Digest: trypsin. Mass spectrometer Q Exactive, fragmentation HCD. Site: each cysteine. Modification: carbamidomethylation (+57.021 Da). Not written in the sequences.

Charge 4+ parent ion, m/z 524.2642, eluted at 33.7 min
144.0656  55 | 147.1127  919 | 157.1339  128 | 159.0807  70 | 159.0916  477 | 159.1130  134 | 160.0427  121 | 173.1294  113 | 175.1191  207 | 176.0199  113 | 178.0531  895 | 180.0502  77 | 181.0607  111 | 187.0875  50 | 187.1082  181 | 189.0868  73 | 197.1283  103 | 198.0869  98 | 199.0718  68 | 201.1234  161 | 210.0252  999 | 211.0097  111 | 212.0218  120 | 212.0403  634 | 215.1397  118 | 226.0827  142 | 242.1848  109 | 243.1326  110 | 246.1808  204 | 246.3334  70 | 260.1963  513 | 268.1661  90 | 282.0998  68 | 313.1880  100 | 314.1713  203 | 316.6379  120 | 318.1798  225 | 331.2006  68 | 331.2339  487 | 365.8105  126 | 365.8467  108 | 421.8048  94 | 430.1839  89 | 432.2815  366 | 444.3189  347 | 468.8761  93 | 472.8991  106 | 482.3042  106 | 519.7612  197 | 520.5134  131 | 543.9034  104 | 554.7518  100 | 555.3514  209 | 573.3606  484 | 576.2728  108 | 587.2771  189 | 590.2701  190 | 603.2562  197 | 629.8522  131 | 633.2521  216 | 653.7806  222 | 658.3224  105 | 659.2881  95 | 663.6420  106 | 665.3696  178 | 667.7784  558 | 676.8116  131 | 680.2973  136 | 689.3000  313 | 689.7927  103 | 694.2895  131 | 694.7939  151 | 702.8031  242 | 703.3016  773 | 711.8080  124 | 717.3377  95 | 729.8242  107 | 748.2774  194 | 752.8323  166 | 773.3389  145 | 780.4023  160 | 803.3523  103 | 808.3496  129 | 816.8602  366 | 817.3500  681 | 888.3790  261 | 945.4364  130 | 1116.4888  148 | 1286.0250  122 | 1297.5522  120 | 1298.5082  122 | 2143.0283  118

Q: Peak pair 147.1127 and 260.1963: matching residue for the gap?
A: A gap of 113.0836 fits leucine or isoleucine (L/I), residue mass 113.0841.

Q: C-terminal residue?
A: That is lysine (K).

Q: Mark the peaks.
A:
y1: 147.1127
b12-NH3++: 703.3016
b14-NH3++: 817.3500
b11-NH3++: 667.7784
y2: 260.1963
y3: 331.2339
y5: 573.3606
b14-H2O++: 816.8602
y4: 444.3189
b12-H2O++: 702.8031
b5-NH3: 633.2521
y5-H2O: 555.3514
int ELA: 314.1713
b10-NH3++: 603.2562
p-H2O++++: 519.7612
b6-NH3: 748.2774
y12++: 665.3696
b13-NH3++: 752.8323
y14++: 780.4023
b2-H2O: 226.0827
y11++: 629.8522
b12++: 711.8080
b5-H2O++: 316.6379
y2-H2O: 242.1848

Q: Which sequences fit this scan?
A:
  QDYKDDATREEAVELALK	confident, 99%

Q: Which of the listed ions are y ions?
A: y1, y2, y3, y4, y5, y11, y12 and y14.